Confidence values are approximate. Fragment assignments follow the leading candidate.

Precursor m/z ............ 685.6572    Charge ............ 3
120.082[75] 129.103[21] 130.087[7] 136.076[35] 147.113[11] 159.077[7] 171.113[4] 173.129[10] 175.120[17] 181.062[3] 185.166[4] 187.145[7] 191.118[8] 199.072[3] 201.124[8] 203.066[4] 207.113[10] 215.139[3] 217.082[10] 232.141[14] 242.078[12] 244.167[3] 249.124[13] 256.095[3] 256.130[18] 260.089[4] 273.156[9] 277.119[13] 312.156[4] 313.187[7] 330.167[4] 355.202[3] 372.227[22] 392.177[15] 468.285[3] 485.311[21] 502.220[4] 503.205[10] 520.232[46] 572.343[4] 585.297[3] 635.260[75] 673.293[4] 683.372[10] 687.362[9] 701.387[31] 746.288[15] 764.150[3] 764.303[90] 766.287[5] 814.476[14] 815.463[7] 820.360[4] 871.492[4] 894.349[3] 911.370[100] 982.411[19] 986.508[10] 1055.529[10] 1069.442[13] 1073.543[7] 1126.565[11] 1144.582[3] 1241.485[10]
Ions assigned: y1 +R 175.120, y2 +G 232.141, y3 +C(+57.02) 392.177, y4 +Q 520.232, y5 +D 635.260, y6 +E 764.303, y7 +F 911.370, y8 +A 982.411, y9 +S 1069.442, y11 +GD 1241.485, b2 +SK(+57.02) 273.156, b3 +V 372.227, b4 +I 485.311, b5 +S 572.343, b6 +E 701.387, b7 +L 814.476, b8 +G 871.492, b9 +D 986.508, b10 +S 1073.543, b11 +A 1144.582, y4-H2O 502.220, y4-NH3 503.205, y6-H2O 746.288, y7-NH3 894.349, b2-NH3 256.130, b3-NH3 355.202, b4-NH3 468.285, b6-H2O 683.372, b10-H2O 1055.529, internal SA 159.077, internal LG 171.113, internal IS-CO 173.129, internal SE-H2O 199.072, internal IS 201.124, internal DS 203.066, internal SE 217.082, internal GDS-H2O 242.078, internal FE-CO 249.124, internal GDS 260.089, internal FE 277.119, internal ISE-H2O 312.156, internal ISE 330.167, Imm-F 120.082
Best match: SK(+57.02)VISELGDSAFEDQC(+57.02)GR
Probability correct: 0.45
Alternative assignments: (+57.02)-SKVISELGDSAFEDQC(+57.02)GR, probability 0.30
Too few site-determining ions to place the modification firmly.
Precursor neutral mass: 2053.950 Da

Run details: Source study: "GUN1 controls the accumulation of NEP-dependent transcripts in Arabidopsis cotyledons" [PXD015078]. Species of origin: Arabidopsis thaliana. Recorded for this sample: strain: Col-0; genotype: wild type; material: seedlings (cotyledons); treatment: none (no lincomycin); time: 6 days after sowing; extract: soluble protein fraction. The digest was prepared with trypsin. For these measurements the instrument was Q Exactive.